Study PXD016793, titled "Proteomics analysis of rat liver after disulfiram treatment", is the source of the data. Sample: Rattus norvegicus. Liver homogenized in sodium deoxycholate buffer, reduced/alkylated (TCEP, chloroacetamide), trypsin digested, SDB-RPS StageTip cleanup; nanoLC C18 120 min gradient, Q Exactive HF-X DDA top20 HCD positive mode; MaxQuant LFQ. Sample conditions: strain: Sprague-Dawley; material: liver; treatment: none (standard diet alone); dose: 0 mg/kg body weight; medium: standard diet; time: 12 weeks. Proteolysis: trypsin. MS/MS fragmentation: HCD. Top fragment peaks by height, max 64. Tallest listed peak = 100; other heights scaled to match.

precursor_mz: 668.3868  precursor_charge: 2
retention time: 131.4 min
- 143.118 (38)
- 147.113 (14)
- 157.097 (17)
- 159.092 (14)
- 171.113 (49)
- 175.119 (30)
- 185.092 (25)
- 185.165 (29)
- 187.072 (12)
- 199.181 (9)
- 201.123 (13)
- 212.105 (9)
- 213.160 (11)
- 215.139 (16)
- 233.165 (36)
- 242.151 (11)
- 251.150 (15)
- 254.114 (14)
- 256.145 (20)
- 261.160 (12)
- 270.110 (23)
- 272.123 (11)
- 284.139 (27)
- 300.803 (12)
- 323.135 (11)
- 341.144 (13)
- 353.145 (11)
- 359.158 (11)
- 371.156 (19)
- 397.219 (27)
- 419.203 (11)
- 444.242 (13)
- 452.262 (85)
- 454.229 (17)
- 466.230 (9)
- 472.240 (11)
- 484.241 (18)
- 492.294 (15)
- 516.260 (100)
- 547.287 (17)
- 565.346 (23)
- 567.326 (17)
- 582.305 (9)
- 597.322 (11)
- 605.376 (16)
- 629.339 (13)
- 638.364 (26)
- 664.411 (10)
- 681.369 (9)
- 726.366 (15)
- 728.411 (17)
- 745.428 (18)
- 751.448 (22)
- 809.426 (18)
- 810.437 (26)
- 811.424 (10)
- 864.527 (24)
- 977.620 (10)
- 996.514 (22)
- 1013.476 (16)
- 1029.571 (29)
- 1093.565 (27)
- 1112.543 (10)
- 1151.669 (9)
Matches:
#1 SPSSLLIAGLHLQ (prob. 0.99)
PTMs: none
Formula: C60H102N16O18
Theoretical neutral mass: 1334.7558 Da
Explained intensity: 23%
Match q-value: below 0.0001
Observed mass: 1334.759 Da
Peak assignments:
- 143.118 (38) (none)
- 147.113 (14) (none)
- 157.097 (17) (a(2))
- 159.092 (14) (none)
- 171.113 (49) (none)
- 175.119 (30) (none)
- 185.092 (25) (b(2))
- 185.165 (29) (none)
- 187.072 (12) (none)
- 199.181 (9) (none)
- 201.123 (13) (none)
- 212.105 (9) (none)
- 213.160 (11) (none)
- 215.139 (16) (none)
- 233.165 (36) (none)
- 242.151 (11) (y(2)-H2O)
- 251.150 (15) (none)
- 254.114 (14) (b(3)-H2O)
- 256.145 (20) (none)
- 261.160 (12) (none)
- 270.110 (23) (none)
- 272.123 (11) (b(3))
- 284.139 (27) (none)
- 300.803 (12) (none)
- 323.135 (11) (none)
- 341.144 (13) (b(4)-H2O)
- 353.145 (11) (none)
- 359.158 (11) (b(4))
- 371.156 (19) (none)
- 397.219 (27) (y(3))
- 419.203 (11) (none)
- 444.242 (13) (a(5))
- 452.262 (85) (none)
- 454.229 (17) (b(5)-H2O)
- 466.230 (9) (none)
- 472.240 (11) (b(5))
- 484.241 (18) (none)
- 492.294 (15) (y(4)-H2O)
- 516.260 (100) (none)
- 547.287 (17) (none)
- 565.346 (23) (none)
- 567.326 (17) (y(5))
- 582.305 (9) (none)
- 597.322 (11) (none)
- 605.376 (16) (none)
- 629.339 (13) (none)
- 638.364 (26) (y(6))
- 664.411 (10) (none)
- 681.369 (9) (none)
- 726.366 (15) (none)
- 728.411 (17) (none)
- 745.428 (18) (none)
- 751.448 (22) (y(7))
- 809.426 (18) (none)
- 810.437 (26) (none)
- 811.424 (10) (none)
- 864.527 (24) (y(8))
- 977.620 (10) (y(9))
- 996.514 (22) (none)
- 1013.476 (16) (none)
- 1029.571 (29) (none)
- 1093.565 (27) (none)
- 1112.543 (10) (none)
- 1151.669 (9) (y(11))